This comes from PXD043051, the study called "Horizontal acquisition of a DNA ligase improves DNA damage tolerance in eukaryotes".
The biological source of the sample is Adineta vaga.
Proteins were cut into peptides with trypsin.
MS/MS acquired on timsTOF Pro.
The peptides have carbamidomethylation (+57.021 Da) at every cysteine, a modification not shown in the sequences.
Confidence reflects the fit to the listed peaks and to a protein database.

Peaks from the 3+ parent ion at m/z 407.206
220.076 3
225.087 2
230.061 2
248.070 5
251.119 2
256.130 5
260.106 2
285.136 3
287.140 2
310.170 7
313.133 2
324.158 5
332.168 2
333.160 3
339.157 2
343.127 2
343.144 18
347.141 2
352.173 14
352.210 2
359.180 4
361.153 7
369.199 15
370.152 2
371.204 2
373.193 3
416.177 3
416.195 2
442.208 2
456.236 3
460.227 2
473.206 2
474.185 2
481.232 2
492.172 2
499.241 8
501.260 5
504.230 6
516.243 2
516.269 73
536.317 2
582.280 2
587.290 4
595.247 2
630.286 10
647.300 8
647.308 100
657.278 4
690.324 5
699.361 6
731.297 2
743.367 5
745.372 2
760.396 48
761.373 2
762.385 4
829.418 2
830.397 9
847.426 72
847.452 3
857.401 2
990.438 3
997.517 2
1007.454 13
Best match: LVCSLMFHGR
Estimated confidence: very strong, 99%
Other contenders: none
Modified residues: only the fixed ones
Formula: C53H86N16O13S2
Share of listed intensity explained: 81%
Bond coverage: 6 of 9
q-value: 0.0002
Measured neutral mass: 1218.596 Da
Stretches of unproven order: L1-V2, H8-R10
Annotated peaks:
220.076 3 int(CS-CO)
225.087 2 unknown
230.061 2 int(CS-H2O)
248.070 5 int(CS)
251.119 2 unknown
256.130 5 unknown
260.106 2 int(VC)
285.136 3 int(FH)
287.140 2 unknown
310.170 7 unknown
313.133 2 unknown
324.158 5 y5++
332.168 2 unknown
333.160 3 unknown
339.157 2 unknown
343.127 2 unknown
343.144 18 int(CSL-H2O)
347.141 2 int(VCS)
352.173 14 y3-NH3
352.210 2 unknown
359.180 4 unknown
361.153 7 int(CSL)
369.199 15 y3
370.152 2 unknown
371.204 2 unknown
373.193 3 b3
416.177 3 int(MFH)
416.195 2 unknown
442.208 2 b4-H2O
456.236 3 unknown
460.227 2 b4
473.206 2 unknown
474.185 2 unknown
481.232 2 unknown
492.172 2 unknown
499.241 8 y4-NH3
501.260 5 unknown
504.230 6 y8++
516.243 2 unknown
516.269 73 y4
536.317 2 unknown
582.280 2 unknown
587.290 4 unknown
595.247 2 unknown
630.286 10 y5-NH3
647.300 8 unknown
647.308 100 y5
657.278 4 unknown
690.324 5 unknown
699.361 6 unknown
731.297 2 unknown
743.367 5 y6-NH3
745.372 2 unknown
760.396 48 y6
761.373 2 unknown
762.385 4 unknown
829.418 2 y7-H2O
830.397 9 y7-NH3
847.426 72 y7
847.452 3 unknown
857.401 2 unknown
990.438 3 y8-NH3
997.517 2 unknown
1007.454 13 y8